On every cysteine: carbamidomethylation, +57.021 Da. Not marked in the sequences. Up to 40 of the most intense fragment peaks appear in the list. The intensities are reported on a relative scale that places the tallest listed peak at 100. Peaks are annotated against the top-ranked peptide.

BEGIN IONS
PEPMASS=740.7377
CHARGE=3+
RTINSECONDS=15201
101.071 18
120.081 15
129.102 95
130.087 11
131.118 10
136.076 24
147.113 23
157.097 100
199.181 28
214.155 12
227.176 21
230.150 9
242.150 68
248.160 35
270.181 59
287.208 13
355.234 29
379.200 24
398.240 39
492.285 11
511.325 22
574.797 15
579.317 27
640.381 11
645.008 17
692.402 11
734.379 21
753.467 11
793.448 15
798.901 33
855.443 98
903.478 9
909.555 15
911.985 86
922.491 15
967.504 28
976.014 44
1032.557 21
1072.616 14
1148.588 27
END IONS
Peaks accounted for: y(1) +K (147.113) | y(2) +T (248.160) | y(3) +M (379.200) | y(4) +L (492.285) | y(5) +S (579.317) | y(6) +L (692.402) | y(7) +T (793.448) | y(8) +E (922.491) | y(10) +PE (1148.588) | y(10)++ (574.797) | y(12)++ +RY (734.379) | y(13)++ +E (798.901) | y(14)++ +I (855.443) | y(15)++ +I (911.985) | y(16)++ +Q (976.014) | y(17)++ +L (1032.557) | b(1) +[Carbamyl]-L (157.097) | b(2) +L (270.181) | b(3) +Q (398.240) | b(4) +I (511.325) | b(7) +IER (909.555) | b(8) +Y (1072.616) | y(1)-NH3 (130.087) | y(2)-H2O (230.150) | y(15)-NH3++ (903.478) | y(16)-NH3++ (967.504) | a(1) (129.102) | II-CO internal (199.181) | LQ-CO internal (214.155) | II internal (227.176) | LQ internal (242.150) | LQI internal (355.234) | immonium Q (101.071) | immonium Y (136.076)
Leading candidate: [Carbamyl]-LLQIIERYPEETLSLMTK
Confidence in the match: secure, 99%
Modified residues: carbamylation on the N-terminus; Formula: C99H166N24O31S; Precursor mass error: +1.9 ppm; Explained intensity: 94%; Backbone bonds with an ion: 16 of 17; Protein: DNA-dependent protein kinase catalytic subunit (PRKDC, P78527); Taxon: Homo sapiens; Precursor neutral mass: 2219.191 Da

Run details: Taxon: Homo sapiens. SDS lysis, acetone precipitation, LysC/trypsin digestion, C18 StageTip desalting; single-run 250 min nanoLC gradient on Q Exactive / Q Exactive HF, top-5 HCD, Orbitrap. Sample details: material: cell line; strain: KURAMOCHI. Proteins were cut into peptides with trypsin. Fragmentation = HCD.